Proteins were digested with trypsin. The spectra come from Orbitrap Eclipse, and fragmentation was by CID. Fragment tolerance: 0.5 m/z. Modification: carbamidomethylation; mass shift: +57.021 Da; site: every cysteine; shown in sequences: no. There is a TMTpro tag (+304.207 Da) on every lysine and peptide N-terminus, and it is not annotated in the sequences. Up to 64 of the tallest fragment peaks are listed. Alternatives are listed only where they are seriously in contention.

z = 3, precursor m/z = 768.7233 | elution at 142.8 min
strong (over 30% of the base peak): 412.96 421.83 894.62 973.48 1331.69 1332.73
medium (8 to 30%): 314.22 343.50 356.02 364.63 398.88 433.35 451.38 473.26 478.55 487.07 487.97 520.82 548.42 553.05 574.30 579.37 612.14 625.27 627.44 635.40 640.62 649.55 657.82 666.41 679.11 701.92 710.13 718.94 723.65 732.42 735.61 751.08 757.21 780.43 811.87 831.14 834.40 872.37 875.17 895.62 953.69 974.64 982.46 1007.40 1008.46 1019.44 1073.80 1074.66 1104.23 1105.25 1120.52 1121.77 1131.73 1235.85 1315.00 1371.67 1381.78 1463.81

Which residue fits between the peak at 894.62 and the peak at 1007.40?
The gap equals 112.78 and corresponds to leucine or isoleucine (L/I), which has a residue mass of 113.08.

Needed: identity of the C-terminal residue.
R (arginine).

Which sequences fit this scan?
GAGHTNMPNLLNTMMELR
Assignment confidence: almost certain

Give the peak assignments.
| m/z | ion |
|---|---|
| 314.22 | b4++ |
| 364.63 | b5++ |
| 412.96 | b6-H2O++ |
| 421.83 | b6++ |
| 433.35 | b2 |
| 548.42 | y4 |
| 627.44 | b4 |
| 649.55 | b10++ |
| 666.41 | y11++ |
| 780.43 | y6 |
| 894.62 | y7 |
| 895.62 | y7 13C |
| 973.48 | b7 |
| 974.64 | b7 13C |
| 1007.40 | y8 |
| 1120.52 | y9 |
| 1331.69 | y11 |